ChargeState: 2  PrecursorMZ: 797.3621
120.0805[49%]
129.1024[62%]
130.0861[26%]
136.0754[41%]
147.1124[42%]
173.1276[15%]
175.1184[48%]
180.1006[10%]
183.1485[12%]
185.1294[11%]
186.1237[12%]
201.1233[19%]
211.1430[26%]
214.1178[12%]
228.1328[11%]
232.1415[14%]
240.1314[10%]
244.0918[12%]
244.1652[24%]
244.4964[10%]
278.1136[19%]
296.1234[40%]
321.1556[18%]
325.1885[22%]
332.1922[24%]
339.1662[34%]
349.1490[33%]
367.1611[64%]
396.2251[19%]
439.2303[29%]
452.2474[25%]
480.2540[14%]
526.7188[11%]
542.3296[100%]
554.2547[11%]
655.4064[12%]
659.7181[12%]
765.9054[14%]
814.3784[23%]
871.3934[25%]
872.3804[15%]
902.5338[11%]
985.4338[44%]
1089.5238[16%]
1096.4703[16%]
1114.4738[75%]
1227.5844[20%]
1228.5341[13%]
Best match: [-17.0265]-QPSAIENGPYDYTR
Confidence: 99%
Calculated mass: 1592.7107 Da; Mass error: -0.7 ppm; Share of listed intensity explained: 43%; Bond coverage: 9 of 13; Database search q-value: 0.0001; Measured neutral mass: 1592.710 Da
Fragment assignments: imm. Y at 136.0754; y1 at 175.1184; int AI at 185.1294; int EN at 244.0918; b3-H2O at 278.1136; b3 at 296.1234; a4 at 339.1662; b4-H2O at 349.1490; b4 at 367.1611; y3 at 439.2303; y4 at 554.2547; y6 at 814.3784; y7 at 871.3934; y8 at 985.4338; y9-H2O at 1096.4703; y9 at 1114.4738

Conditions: Origin (species): Arabidopsis thaliana. Cleaved with trypsin. Instrument: Orbitrap Exploris 480 (fragmentation by HCD).